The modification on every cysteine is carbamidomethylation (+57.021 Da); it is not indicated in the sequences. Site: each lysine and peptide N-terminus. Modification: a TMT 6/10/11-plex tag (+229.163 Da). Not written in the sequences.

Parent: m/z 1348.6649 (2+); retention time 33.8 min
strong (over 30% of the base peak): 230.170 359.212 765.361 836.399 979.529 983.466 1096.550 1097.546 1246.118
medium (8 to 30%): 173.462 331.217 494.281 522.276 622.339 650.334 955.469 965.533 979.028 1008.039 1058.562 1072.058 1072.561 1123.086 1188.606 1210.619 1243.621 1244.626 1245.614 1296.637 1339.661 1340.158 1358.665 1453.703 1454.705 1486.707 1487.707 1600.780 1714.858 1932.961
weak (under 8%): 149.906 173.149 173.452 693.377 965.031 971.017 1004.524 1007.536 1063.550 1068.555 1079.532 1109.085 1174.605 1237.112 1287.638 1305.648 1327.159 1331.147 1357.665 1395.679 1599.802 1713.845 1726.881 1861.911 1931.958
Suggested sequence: EYQDAFLFNELKGETMDTS 99%
Elemental formula: C114[13C]8H184N24[15N]2O40S
Precursor mass error: +2.2 ppm
Explained intensity: 73%
Bond coverage: 15 of 18
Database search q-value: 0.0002
Protein: RuvB-like 2 (RUVBL2, Q9Y230)
Residues: 445-463
Protein's organism: Homo sapiens
Observed mass: 2695.315 Da
Order taken from the database: T15-D17, T18-S19
Fragment matches: 230.170 intact tag, 331.217 a1, 359.212 b1, 494.281 a2, 522.276 b2, 622.339 a3, 650.334 b3, 765.361 b4, 836.399 b5, 955.469 a6, 979.028 b12(2+), 983.466 b6, 1007.536 b13(2+), 1008.039 b13(2+) M+1, 1063.550 b14-NH3(2+), 1068.555 a7, 1072.058 b14(2+), 1072.561 b14(2+) M+1, 1079.532 b7-NH3, 1096.550 b7, 1097.546 b7 M+1, 1210.619 y9, 1237.112 b17-NH3(2+), 1243.621 b8, 1244.626 b8 M+1, 1245.614 b17(2+), 1287.638 b18-NH3(2+), 1339.661 y10, 1340.158 p-NH3(2+), 1357.665 b9, 1358.665 b9 M+1, 1453.703 y11, 1454.705 y11 M+1, 1486.707 b10, 1487.707 b10 M+1, 1599.802 b11, 1600.780 y12, 1713.845 y13, 1714.858 y13 M+1, 1931.958 y15

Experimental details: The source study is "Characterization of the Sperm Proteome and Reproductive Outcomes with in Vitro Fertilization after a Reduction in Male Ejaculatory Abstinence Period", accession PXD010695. Sample from Homo sapiens. The sample: material: sperm from semen; clinical group: normal. Proteins were cut into peptides with trypsin. The instrument was Orbitrap Fusion, and the fragmentation method was HCD.